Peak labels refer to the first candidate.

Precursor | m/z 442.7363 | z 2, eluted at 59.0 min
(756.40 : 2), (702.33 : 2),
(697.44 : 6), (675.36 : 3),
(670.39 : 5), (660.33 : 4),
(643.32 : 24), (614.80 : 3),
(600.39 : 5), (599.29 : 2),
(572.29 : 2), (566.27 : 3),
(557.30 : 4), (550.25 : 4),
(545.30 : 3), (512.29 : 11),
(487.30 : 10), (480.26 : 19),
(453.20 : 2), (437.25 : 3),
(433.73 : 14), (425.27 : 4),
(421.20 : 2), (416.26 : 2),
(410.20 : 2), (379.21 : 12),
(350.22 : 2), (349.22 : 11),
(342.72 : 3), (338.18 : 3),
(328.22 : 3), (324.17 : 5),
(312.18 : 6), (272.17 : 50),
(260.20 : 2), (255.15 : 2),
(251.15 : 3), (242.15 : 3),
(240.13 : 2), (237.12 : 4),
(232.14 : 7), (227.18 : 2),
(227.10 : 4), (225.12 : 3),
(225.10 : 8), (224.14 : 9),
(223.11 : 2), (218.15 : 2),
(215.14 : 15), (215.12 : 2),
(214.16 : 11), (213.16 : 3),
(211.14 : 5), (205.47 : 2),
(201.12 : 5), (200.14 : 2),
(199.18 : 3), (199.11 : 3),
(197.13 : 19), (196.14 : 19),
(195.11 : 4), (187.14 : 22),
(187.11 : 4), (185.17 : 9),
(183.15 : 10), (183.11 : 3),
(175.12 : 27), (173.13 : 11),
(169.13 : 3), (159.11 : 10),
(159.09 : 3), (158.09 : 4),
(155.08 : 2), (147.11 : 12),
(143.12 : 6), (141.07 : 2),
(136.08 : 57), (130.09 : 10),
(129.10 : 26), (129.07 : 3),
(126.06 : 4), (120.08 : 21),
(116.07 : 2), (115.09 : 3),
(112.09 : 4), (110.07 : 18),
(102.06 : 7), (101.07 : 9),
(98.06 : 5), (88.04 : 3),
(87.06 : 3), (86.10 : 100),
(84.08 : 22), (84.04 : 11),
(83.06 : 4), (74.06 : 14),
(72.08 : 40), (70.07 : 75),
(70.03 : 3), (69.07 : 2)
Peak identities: 74.06 T immonium, 84.04 Q-NH3 immonium, 86.10 L/I immonium, 101.07 a1, 112.09 R-NH3 immonium, 120.08 F immonium, 136.08 Y immonium, 158.09 y1-NH3, 175.12 y1, 214.16 a2, 215.12 y2-NH3, 224.14 b2-H2O, 225.12 b2-NH3, 232.14 y2, 242.15 b2, 379.21 y3, 433.73 prec-H2O++, 480.26 y4, 643.32 y5, 756.40 y6
Peptide call: QLYTFGR
Confidence in the match: 99%
Not ruled out: none
Mods: none
Elemental formula: C41H61N11O11
Bonds covered: 6 of 6
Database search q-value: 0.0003
Protein match: Tuftelin-interacting protein 11 (TFIP11, Q9UBB9)
Residues: 800-806
Taxon: Homo sapiens
Measured neutral mass: 883.458 Da
Stretches of unproven order: none

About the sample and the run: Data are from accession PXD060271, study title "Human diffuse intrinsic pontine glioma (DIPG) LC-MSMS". The sample was sourced from Homo sapiens. Recorded for this sample: material: cells; extract: anti-Flag immunoprecipitation. The protease here was trypsin. The peptide ions were fragmented by HCD; the mass spectrometer was Q Exactive HF.